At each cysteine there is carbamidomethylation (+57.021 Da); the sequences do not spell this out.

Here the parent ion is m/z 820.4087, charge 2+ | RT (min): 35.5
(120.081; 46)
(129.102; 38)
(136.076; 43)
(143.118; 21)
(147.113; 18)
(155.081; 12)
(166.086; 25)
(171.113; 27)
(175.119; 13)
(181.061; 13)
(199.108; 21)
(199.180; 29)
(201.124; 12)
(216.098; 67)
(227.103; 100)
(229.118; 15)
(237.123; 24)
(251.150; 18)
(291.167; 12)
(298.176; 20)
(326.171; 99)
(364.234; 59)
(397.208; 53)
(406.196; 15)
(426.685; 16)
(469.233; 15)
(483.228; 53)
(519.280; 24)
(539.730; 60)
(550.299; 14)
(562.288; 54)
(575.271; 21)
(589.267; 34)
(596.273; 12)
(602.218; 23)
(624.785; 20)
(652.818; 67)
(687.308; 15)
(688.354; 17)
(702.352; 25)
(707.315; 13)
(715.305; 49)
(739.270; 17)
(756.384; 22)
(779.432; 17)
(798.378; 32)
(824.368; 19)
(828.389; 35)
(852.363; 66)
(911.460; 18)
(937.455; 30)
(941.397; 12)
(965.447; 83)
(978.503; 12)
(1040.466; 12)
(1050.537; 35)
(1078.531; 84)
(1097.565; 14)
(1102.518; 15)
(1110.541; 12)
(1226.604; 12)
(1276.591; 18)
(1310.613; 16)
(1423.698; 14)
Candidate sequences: {"ILHGEYDHLPEVAF": "99%"}
Modifications: none | Molecular formula: C77H110N18O22 | Matched intensity: 46% | Cleavages seen: 8 of 13 | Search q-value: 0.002 | Measured neutral mass: 1638.803 Da
Identified fragments:
(120.081; 46) <imm F>
(129.102; 38) <?>
(136.076; 43) <imm Y>
(143.118; 21) <?>
(147.113; 18) <?>
(155.081; 12) <?>
(166.086; 25) <y1>
(171.113; 27) <?>
(175.119; 13) <?>
(181.061; 13) <?>
(199.108; 21) <?>
(199.180; 29) <a2>
(201.124; 12) <?>
(216.098; 67) <?>
(227.103; 100) <?>
(229.118; 15) <?>
(237.123; 24) <y2>
(251.150; 18) <?>
(291.167; 12) <?>
(298.176; 20) <?>
(326.171; 99) <int(PEV)>
(364.234; 59) <b3>
(397.208; 53) <int(PEVA)>
(406.196; 15) <?>
(426.685; 16) <?>
(469.233; 15) <?>
(483.228; 53) <b8++>
(519.280; 24) <?>
(539.730; 60) <?>
(550.299; 14) <b5>
(562.288; 54) <y5>
(575.271; 21) <?>
(589.267; 34) <?>
(596.273; 12) <?>
(602.218; 23) <?>
(624.785; 20) <?>
(652.818; 67) <b11++>
(687.308; 15) <?>
(688.354; 17) <?>
(702.352; 25) <b12++>
(707.315; 13) <?>
(715.305; 49) <?>
(739.270; 17) <?>
(756.384; 22) <?>
(779.432; 17) <?>
(798.378; 32) <?>
(824.368; 19) <?>
(828.389; 35) <b7>
(852.363; 66) <?>
(911.460; 18) <?>
(937.455; 30) <a8>
(941.397; 12) <?>
(965.447; 83) <b8>
(978.503; 12) <?>
(1040.466; 12) <?>
(1050.537; 35) <a9>
(1078.531; 84) <b9>
(1097.565; 14) <?>
(1102.518; 15) <?>
(1110.541; 12) <?>
(1226.604; 12) <?>
(1276.591; 18) <y11>
(1310.613; 16) <?>
(1423.698; 14) <?>

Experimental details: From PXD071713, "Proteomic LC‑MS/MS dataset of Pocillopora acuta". Source species: Pocillopora acuta. The sample: material: whole larvae (pool of 10); time: planula larva. The protein sample was treated with trypsin for digestion. Recorded with HCD fragmentation (instrument: Q Exactive HF).